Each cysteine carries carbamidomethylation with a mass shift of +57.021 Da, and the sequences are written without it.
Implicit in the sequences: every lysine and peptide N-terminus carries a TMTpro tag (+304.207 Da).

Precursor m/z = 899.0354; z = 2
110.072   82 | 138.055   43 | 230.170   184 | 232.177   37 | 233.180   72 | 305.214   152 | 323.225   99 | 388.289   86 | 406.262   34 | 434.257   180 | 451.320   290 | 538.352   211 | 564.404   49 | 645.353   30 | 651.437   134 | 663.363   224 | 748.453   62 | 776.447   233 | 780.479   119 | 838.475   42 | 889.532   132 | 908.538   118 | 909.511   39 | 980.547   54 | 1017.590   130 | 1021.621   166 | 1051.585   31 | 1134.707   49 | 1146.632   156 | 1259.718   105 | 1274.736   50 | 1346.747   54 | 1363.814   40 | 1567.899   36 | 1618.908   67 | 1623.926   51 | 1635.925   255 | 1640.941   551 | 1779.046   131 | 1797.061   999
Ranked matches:
  ETQILQELSK	0.99
Formula: C67[13C]14H139N15[15N]4O25
Theoretical neutral mass: 1796.0541 Da
Explained intensity: 65%
Bonds covered: 8 of 9
Protein's organism: Python bivittatus
Stretches of unproven order: T2-Q3
Annotated peaks: precursor at 1797.061 | y1 at 451.320 | b4 at 776.447 | b3 at 663.363 | y2 at 538.352 | b1 at 434.257 | y6 at 1021.621 | b7 at 1146.632 | cleaved tag at 305.214 | y3 at 651.437 | b5 at 889.532 | b6 at 1017.590 | y4 at 780.479 | y5 at 908.538 | b8 at 1259.718 | a4 at 748.453 | b9 at 1346.747 | y7 at 1134.707 | y9 at 1363.814 | a1 at 406.262 | b3-H2O at 645.353

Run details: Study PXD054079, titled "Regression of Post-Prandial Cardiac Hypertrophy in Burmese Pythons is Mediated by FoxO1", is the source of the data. Material from Python bivittatus was analysed. The sample: material: heart ventricle tissue; mixed: pooled feeding timepoints (TMT multiplex). The protease used was trypsin. Instrument: Q Exactive HF-X. Fragment m/z values are singly charged equivalents where a charge could be assigned, and as recorded otherwise.